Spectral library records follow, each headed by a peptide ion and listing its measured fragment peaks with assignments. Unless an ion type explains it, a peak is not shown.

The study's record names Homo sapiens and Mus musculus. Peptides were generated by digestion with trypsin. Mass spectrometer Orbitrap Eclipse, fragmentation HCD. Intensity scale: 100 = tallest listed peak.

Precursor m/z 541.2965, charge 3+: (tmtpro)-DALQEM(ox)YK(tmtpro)
<peaks>
136.075 = 20 = imm. Y,
230.114 = 2 = int. QE-CO,
240.098 = 3 = int. QE-H2O,
242.150 = 2 = int. LQ,
258.108 = 5 = int. QE,
259.074 = 6 = int. EM(ox)-H2O,
277.085 = 4 = int. EM(ox),
305.214 = 17 = whole tag,
307.695 = 1 = y2^2,
349.214 = 4 = y3-CH4SO^2,
381.212 = 2 = y3^2,
420.241 = 46 = b1,
451.320 = 64 = y1,
463.283 = 11 = a2,
491.278 = 100 = b2,
519.963 = 2 = precursor-CH4SO^3,
576.367 = 15 = a3,
596.371 = 2 = y2-H2O,
604.362 = 60 = b3,
614.383 = 37 = y2,
697.420 = 11 = y3-CH4SO,
704.426 = 4 = a4,
732.421 = 21 = b4,
761.418 = 4 = y3,
826.462 = 6 = y4-CH4SO,
833.468 = 2 = a5,
844.437 = 3 = b5-NH3,
861.463 = 12 = b5,
890.462 = 2 = y4
</peaks>
Certainty: 99%

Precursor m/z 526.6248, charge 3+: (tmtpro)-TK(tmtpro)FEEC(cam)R
<peaks>
120.081 = 8 = imm. F,
158.092 = 13 = y1-NH3,
175.119 = 41 = y1,
305.215 = 25 = whole tag,
318.123 = 17 = y2-NH3,
335.150 = 100 = y2,
406.262 = 8 = b1,
419.786 = 16 = b2^2,
446.182 = 3 = y3-H2O,
464.193 = 33 = y3,
493.321 = 10 = b3^2,
557.842 = 11 = b4^2,
593.235 = 5 = y4,
622.364 = 7 = b5^2,
740.304 = 13 = y5
</peaks>
Certainty: 99%

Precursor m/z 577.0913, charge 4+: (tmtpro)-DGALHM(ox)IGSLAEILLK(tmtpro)
<peaks>
199.180 = 9 = int. IL-CO,
201.123 = 5 = int. SL,
227.176 = 4 = int. IL,
305.215 = 18 = whole tag,
399.725 = 30 = b5^2,
420.241 = 8 = b1,
451.320 = 100 = y1,
464.234 = 4 = b6-H2O^2,
473.243 = 31 = b6^2,
473.744 = 31 = b6^2 M+1,
520.306 = 5 = a3,
529.785 = 8 = b7^2,
530.286 = 12 = b3-H2O,
548.299 = 10 = b3,
558.296 = 23 = b8^2,
564.404 = 54 = y2,
592.806 = 25 = b9-H2O^2,
601.812 = 20 = b9^2,
633.389 = 5 = a4,
649.349 = 13 = b10-H2O^2,
649.850 = 20 = b10-H2O^2 M+1,
658.355 = 5 = b10^2,
658.854 = 6 = b10^2 M+1,
661.384 = 23 = b4,
677.487 = 14 = y3,
693.873 = 5 = b11^2,
758.392 = 13 = b12^2,
758.895 = 22 = b12^2 M+1,
798.443 = 12 = b5
</peaks>
Certainty: 99%